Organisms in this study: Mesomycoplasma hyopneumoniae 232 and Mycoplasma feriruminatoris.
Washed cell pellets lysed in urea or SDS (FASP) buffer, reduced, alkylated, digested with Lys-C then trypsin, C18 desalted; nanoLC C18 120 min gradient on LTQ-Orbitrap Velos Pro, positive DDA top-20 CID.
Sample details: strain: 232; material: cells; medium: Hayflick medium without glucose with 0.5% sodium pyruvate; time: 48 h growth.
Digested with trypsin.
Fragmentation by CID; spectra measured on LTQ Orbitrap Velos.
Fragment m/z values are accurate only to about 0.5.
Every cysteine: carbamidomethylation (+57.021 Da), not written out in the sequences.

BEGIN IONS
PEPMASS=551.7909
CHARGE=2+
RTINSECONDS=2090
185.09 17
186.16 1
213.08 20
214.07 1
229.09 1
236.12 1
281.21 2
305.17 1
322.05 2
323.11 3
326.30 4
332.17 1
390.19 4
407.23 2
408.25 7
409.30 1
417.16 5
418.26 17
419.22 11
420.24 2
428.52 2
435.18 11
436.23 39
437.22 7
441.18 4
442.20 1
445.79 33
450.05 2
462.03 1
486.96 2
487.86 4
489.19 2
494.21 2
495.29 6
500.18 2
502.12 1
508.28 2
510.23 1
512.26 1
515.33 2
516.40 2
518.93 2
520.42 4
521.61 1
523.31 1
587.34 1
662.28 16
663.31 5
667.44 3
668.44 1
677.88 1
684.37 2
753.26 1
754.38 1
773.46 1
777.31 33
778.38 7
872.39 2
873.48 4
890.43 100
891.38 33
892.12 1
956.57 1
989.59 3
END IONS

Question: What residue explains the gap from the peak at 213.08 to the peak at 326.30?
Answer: Delta = 113.22; match: leucine or isoleucine (L/I) (residue mass 113.08).

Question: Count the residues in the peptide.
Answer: 10 amino acid residues.

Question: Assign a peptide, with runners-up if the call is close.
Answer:
- LVLDNESNAK, 0.99

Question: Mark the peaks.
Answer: a2 at 185.09, b2 at 213.08, b3 at 326.30, y4 at 419.22, y4 iso1 at 420.24, b4 at 441.18, b4 iso1 at 442.20, y8^2 at 445.79, y9^2 at 495.29, y6 at 662.28, y6 iso1 at 663.31, b6-17 at 667.44, b6-17 iso1 at 668.44, b6 at 684.37, y7 at 777.31, y7 iso1 at 778.38, y8-18 at 872.39, y8-17 at 873.48, y8 at 890.43, y8 iso1 at 891.38, y9 at 989.59

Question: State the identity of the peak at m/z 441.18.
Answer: It is b4 at m/z 441.18: the first 4 residues (LVLD), charge 1+.

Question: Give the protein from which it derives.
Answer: Lipoprotein B (mhp390, Q600R4, Mesomycoplasma hyopneumoniae), residues 76 to 85.

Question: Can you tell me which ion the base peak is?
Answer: m/z 890.43 is y8: the last 8 residues (LDNESNAK), charge 1+.

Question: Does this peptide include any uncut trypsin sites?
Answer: The peptide contains none.